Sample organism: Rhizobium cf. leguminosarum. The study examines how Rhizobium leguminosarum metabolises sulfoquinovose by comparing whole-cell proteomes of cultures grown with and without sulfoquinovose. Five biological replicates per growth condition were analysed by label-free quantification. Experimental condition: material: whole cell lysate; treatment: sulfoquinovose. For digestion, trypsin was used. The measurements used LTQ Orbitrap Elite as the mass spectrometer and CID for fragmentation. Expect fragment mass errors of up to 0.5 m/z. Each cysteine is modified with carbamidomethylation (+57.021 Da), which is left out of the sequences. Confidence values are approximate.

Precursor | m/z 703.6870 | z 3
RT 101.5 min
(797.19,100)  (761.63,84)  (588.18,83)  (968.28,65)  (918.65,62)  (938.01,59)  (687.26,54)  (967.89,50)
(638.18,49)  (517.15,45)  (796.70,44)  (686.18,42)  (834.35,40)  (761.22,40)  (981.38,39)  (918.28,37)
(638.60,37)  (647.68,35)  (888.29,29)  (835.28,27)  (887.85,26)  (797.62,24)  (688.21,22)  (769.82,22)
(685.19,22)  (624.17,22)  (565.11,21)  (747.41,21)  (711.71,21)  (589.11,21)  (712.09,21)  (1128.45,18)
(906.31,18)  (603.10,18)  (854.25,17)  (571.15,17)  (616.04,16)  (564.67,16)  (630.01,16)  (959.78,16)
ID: GAPEHVINYFFFVANEVR (confidence 0.99)
Chemical formula: C100H141N25O26
Monoisotopic mass: 2108.0480 Da
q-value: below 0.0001
Measured neutral mass: 2108.039 Da
Order not shown by the fragments: G1-F11
Labelled peaks:
(797.19,100)[b(14)²⁺]  (761.63,84)[b(13)²⁺]  (588.18,83)[y(5)]  (968.28,65)[b(17)²⁺]  (918.65,62)[b(16)²⁺]  (938.01,59)[unassigned]  (687.26,54)[y(6)]  (967.89,50)[unassigned]
(638.18,49)[b(11)²⁺]  (517.15,45)[y(4)]  (796.70,44)[unassigned]  (686.18,42)[unassigned]  (834.35,40)[y(7)]  (761.22,40)[unassigned]  (981.38,39)[y(8) or b(9)]  (918.28,37)[unassigned]
(638.60,37)[unassigned]  (647.68,35)[unassigned]  (888.29,29)[unassigned]  (835.28,27)[y(7) 13C]  (887.85,26)[unassigned]  (797.62,24)[unassigned]  (688.21,22)[y(6) 13C]  (769.82,22)[unassigned]
(685.19,22)[unassigned]  (624.17,22)[unassigned]  (565.11,21)[unassigned]  (747.41,21)[unassigned]  (711.71,21)[b(12)²⁺]  (589.11,21)[y(5) 13C]  (712.09,21)[unassigned]  (1128.45,18)[y(9) or b(10)]
(906.31,18)[unassigned]  (603.10,18)[unassigned]  (854.25,17)[b(15)²⁺]  (571.15,17)[y(5)-NH3]  (616.04,16)[unassigned]  (564.67,16)[y(9)²⁺ or b(10)²⁺]  (630.01,16)[unassigned]  (959.78,16)[unassigned]